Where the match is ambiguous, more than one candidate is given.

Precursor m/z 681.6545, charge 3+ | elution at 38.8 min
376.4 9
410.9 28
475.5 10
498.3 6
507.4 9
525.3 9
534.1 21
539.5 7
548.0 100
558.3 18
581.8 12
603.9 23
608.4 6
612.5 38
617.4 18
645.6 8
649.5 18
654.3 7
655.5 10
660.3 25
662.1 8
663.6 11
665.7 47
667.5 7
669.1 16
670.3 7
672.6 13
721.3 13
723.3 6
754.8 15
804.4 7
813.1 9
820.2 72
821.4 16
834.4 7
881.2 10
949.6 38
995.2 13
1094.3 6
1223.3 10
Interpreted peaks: y7(2+) at 410.9 | y8(2+) at 475.5 | b6(2+) at 498.3 | b7(2+) at 548.0 | b3 at 558.3 | y10(2+) at 581.8 | b8(2+) at 612.5 | y11(2+) at 662.1 | b4 at 721.3 | y6 at 723.3 | y7 at 820.2 | y7 13C at 821.4 | b5 at 881.2 | y8 at 949.6 | b6 at 995.2 | b7 at 1094.3 | b8 at 1223.3
Match: [+229.1629]-NTIYC[+57.0215]NVEPSESNMR, probability 0.99
Mods: a TMT 6/10/11-plex tag on the N-terminus and carbamidomethylation on C5
Mass error: +0.8 ppm
Intensity explained: 57%
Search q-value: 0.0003
Protein: Mediator of RNA polymerase II transcription subunit 12 (MED12, Q93074)
Protein's organism: Homo sapiens
Observed mass: 2041.942 Da
Residues the ladder does not order: N1-I3, S10-R15

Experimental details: Sampled organism(s): Homo sapiens. The study tests whether modulating Wnt signalling (WNT3A, WNT4, WNT5A, WNT5B, WNT5A plus WNT5B, or the tankyrase inhibitor G007-LK) helps hiPSC-derived stage 7 insulin-producing cells mature toward adult human islets. Cells from three hiPSC lines at stages S6, S7 day 7, S7 day 14 and Wnt-modulated S7 cells, together with pooled adult human islets, were compared by TMT 11-plex global proteomics. Each LC-MS run is one basic-pH fraction of a multiplexed pool, so each run holds all conditions. Cells and islets lysed, FASP digestion, TMT 11-plex labelling, offline basic pH reversed-phase fractionation into 12 fractions; nanoLC (Accucore C18, 2.5 h gradient) on Orbitrap Fusion with multi-notch SPS-MS3 quantification. Sample conditions: run type: fraction series; material: hiPSC-derived pancreatic endocrine cells and adult pancreatic islets (mixed in TMT pool); extract: basic pH reversed-phase peptide fraction. Protein digestion was performed with trypsin. Acquisition: CID on Orbitrap Fusion. Fragment masses are of low resolution, good to about 0.5 m/z.